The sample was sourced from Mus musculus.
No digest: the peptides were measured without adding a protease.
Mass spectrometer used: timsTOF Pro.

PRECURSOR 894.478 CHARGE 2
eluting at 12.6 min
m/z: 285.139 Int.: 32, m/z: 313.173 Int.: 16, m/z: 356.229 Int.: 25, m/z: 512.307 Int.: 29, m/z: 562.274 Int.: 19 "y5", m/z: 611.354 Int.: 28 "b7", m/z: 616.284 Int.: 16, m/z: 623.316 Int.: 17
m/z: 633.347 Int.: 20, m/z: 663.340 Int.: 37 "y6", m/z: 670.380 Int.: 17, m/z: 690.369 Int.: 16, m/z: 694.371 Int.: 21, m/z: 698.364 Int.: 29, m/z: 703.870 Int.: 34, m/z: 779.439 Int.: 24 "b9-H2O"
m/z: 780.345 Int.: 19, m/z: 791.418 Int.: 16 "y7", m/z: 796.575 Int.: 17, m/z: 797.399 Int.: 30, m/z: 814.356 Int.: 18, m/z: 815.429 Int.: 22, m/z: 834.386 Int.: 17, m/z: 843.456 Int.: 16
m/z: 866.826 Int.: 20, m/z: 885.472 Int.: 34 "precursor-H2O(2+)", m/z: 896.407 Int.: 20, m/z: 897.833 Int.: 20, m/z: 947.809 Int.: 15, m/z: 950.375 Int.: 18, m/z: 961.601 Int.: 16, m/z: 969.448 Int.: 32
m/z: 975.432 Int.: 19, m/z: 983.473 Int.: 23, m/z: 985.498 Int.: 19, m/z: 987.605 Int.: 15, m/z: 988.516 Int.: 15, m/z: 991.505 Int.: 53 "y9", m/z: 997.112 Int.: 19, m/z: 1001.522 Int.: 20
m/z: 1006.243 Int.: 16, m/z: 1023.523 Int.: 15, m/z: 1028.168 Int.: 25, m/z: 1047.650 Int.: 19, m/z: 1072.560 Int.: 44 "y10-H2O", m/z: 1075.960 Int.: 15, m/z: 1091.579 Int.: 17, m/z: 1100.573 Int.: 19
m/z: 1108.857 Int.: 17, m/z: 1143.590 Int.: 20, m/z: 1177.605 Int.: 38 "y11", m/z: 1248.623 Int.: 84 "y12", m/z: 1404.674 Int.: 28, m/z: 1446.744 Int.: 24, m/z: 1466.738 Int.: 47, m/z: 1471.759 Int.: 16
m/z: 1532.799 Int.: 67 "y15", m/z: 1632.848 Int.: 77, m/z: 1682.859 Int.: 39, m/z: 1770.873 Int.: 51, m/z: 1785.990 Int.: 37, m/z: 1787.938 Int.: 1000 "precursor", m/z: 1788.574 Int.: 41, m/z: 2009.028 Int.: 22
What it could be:
  GVVQGVASVAEKTKEQAS (0.90)
Modifications: none
Calculated mass: 1786.9425 Da
Share of listed intensity explained: 54%
Cleavages seen: 7 of 17
Protein's organism: Mus musculus
Neutral mass: 1786.941 Da